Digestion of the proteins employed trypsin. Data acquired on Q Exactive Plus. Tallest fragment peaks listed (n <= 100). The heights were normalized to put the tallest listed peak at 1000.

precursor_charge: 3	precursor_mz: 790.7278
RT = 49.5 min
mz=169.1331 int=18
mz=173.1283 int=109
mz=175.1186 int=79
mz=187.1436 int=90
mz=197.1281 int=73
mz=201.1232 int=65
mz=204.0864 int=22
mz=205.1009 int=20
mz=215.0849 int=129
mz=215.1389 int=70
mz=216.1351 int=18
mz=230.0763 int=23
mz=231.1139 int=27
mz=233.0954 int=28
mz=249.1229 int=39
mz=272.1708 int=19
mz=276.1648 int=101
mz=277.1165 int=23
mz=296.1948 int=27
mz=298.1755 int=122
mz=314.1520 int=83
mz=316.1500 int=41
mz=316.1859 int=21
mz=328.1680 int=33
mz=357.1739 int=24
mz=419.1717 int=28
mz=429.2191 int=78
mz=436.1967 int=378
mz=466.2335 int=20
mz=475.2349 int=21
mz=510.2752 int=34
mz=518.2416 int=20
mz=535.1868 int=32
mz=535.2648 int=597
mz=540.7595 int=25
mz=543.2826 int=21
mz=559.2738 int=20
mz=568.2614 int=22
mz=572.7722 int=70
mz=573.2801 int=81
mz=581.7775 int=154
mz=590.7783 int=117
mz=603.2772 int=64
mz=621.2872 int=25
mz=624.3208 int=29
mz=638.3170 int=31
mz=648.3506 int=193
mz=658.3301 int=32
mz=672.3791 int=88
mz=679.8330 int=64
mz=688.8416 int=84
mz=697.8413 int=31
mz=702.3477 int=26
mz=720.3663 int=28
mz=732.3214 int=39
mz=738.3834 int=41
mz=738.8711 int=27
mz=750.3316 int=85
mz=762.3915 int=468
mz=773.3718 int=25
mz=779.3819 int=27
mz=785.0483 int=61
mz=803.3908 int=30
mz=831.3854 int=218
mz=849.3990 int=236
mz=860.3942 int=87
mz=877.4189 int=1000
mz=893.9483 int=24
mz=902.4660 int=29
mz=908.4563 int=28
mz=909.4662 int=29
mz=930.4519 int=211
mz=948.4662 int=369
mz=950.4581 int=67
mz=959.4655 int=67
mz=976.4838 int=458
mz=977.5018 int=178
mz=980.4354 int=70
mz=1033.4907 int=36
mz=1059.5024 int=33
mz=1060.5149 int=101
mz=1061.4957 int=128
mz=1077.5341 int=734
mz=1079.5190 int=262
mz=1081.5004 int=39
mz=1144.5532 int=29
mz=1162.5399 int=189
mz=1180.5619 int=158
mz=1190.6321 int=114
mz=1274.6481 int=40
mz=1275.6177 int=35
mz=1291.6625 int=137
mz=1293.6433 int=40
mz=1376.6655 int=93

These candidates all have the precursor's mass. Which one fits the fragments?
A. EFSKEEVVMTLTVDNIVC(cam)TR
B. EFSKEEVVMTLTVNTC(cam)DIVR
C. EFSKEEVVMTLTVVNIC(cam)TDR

A, namely EFSKEEVVMTLTVDNIVC(cam)TR. Matching b and y ions: 21 for A, 16 for B and 16 for C.

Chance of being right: 0.99
Ions assigned: int(TV-CO) at 173.13 | y1 at 175.12 | int(TL-CO) at 187.14 | int(TL-H2O) at 197.13 | int(TV) at 201.12 | int(MT-CO) at 205.10 | int(MT-H2O) at 215.08 | int(TL) at 215.14 | int(SK) at 216.14 | int(DN) at 230.08 | int(VM) at 231.11 | int(MT) at 233.10 | a2 at 249.12 | y2 at 276.16 | b2 at 277.12 | int(TLT-H2O) at 298.18 | int(TVD) at 316.15 | int(TLT) at 316.19 | y3-NH3 at 419.17 | y3 at 436.20 | y4-NH3 at 518.24 | y4 at 535.26 | b10-H2O 2+ at 581.78 | b10 2+ at 590.78 | b5-H2O at 603.28 | b5 at 621.29 | b11-H2O 2+ at 638.32 | y5 at 648.35 | b12-H2O 2+ at 688.84 | b12 2+ at 697.84 | b6-H2O at 732.32 | b13-H2O 2+ at 738.38 | b13-NH3 2+ at 738.87 | b6 at 750.33 | y6 at 762.39 | prec-NH3 3+ at 785.05 | b7-H2O at 831.39 | b7 at 849.40 | y7-NH3 at 860.39 | y7 at 877.42 | b16-H2O 2+ at 909.47 | b8-H2O at 930.45 | b8 at 948.47 | y8-NH3 at 959.47 | y8 at 976.48 | y9-NH3 at 1060.51 | b9-H2O at 1061.50 | y9 at 1077.53 | b9 at 1079.52 | b10-H2O at 1162.54 | b10 at 1180.56 | y10 at 1190.63 | y11-NH3 at 1274.65 | b11-H2O at 1275.62 | y11 at 1291.66 | b11 at 1293.64 | b12-H2O at 1376.67